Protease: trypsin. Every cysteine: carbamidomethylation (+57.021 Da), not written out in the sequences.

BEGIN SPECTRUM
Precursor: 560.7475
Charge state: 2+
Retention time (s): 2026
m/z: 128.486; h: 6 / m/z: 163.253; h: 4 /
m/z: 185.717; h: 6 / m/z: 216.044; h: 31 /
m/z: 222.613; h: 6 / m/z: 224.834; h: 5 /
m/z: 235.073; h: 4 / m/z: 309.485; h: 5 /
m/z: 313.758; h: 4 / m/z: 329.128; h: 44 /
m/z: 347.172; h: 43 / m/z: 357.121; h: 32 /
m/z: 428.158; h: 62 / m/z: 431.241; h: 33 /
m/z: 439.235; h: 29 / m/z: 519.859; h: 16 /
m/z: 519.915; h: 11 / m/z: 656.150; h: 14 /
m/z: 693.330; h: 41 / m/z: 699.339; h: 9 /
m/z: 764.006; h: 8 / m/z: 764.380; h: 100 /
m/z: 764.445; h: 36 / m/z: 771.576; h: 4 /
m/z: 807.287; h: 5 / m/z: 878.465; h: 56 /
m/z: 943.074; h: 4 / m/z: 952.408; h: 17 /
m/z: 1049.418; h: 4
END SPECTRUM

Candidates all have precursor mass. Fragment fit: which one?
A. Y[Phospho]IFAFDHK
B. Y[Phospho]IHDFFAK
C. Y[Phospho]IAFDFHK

The answer is C, Y[Phospho]IAFDFHK. Matched b and y ions per candidate: 3 for A, 3 for B and 7 for C.

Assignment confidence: 99%
Assigned peaks:
  216.044 a1
  329.128 a2
  347.172 y5^2
  357.121 b2
  428.158 b3
  431.241 y3
  439.235 y7^2
  693.330 y5
  764.380 y6